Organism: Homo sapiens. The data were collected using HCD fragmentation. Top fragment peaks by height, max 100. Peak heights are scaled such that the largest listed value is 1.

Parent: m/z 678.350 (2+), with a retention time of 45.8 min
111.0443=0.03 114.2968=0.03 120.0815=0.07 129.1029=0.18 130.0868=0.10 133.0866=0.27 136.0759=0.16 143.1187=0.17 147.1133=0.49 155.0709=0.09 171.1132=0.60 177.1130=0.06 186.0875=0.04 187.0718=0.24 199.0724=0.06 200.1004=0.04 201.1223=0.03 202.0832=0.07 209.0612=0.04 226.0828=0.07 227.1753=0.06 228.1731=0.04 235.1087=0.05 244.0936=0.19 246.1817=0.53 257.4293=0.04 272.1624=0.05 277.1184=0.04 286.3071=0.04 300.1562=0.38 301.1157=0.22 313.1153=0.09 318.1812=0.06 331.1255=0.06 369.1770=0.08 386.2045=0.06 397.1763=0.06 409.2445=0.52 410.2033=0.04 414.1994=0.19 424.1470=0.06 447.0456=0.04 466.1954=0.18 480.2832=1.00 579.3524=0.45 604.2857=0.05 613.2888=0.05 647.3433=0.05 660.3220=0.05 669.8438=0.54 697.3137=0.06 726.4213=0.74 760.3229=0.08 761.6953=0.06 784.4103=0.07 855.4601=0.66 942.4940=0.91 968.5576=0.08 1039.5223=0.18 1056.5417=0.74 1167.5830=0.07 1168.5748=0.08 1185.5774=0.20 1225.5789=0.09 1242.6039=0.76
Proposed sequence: LGENSEFVAYVK (0.99)
PTMs: none
Chemical formula: C62H94N14O20
Calculated mass: 1354.6769 Da
Bond coverage: 11 of 11
Protein: Protein FAM200C (FAM200C, Q8IZ13)
Residues: 249-260
Species: Homo sapiens
Precursor neutral mass: 1354.685 Da
Residues the ladder does not order: none
Fragment annotation: 480.2832 y4 | 942.4940 y8 | 1242.6039 y11 | 726.4213 y6 | 1056.5417 y9 | 855.4601 y7 | 171.1132 b2 | 246.1817 y2 | 409.2445 y3 | 147.1133 y1 | 579.3524 y5 | 300.1562 b3 | 187.0718 internal GE | 301.1157 internal GEN | 1185.5774 y10 | 414.1994 b4 | 244.0936 internal EN | 129.1029 y1-18 | 143.1187 a2 | 136.0759 immonium Y | 130.0868 y1-17 | 313.1153 internal ENS-18 | 1225.5789 y11-17 | 760.3229 b7-17 | 202.0832 internal NS | 226.0828 internal EN-18 | 120.0815 immonium F | 386.2045 a4 | 331.1255 internal ENS | 397.1763 b4-17 | 318.1812 internal FVA | 272.1624 a3 | 613.2888 y11-17^2 | 235.1087 internal AY | 277.1184 internal EF | 228.1731 y2-18